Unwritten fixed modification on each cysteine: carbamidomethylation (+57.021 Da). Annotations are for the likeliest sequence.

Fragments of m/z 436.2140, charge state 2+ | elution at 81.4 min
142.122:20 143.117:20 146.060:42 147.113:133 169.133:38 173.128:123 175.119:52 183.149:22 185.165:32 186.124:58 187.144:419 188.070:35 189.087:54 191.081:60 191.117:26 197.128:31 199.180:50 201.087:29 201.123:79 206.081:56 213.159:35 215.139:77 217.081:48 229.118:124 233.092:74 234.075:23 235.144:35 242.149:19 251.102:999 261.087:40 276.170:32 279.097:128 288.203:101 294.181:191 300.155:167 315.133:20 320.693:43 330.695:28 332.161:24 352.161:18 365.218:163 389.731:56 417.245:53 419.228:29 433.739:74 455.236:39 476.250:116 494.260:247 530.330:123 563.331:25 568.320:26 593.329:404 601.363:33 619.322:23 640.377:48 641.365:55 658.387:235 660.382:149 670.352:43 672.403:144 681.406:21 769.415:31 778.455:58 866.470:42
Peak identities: {"147.113": "y1", "294.181": "y2", "365.218": "y3", "494.260": "y4", "593.329": "y5", "279.097": "b2", "276.170": "y2-H2O", "476.250": "y4-H2O", "261.087": "b2-H2O", "251.102": "a2", "201.087": "internal-EA", "201.123": "internal-VE-CO", "229.118": "internal-VE", "300.155": "internal-VEA"}
Rank 1: DYVEAFK (prob. 99%)
Elemental formula: C41H58N8O13
Mass error: +1.3 ppm
Cleavages seen: 5 of 6
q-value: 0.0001
Measured neutral mass: 870.413 Da
Stretches of unproven order: D1-Y2

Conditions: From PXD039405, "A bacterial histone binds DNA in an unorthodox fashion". Whole cell extracts or sucrose-gradient fractions digested with LysC/trypsin (iST PreOmics kit); nano-LC C18 with DMSO/formic acid gradients; data-dependent positive mode on Q Exactive (HCD) or LTQ Orbitrap Velos (CID); MaxQuant label-free quantification. Recorded for this sample: organism: Bdellovibrio bacteriovorus; material: cells; extract: whole cell extract; method: Q Exactive, HCD, 120 min gradient. The protein sample was treated with trypsin for digestion. Ion dissociation was performed by HCD.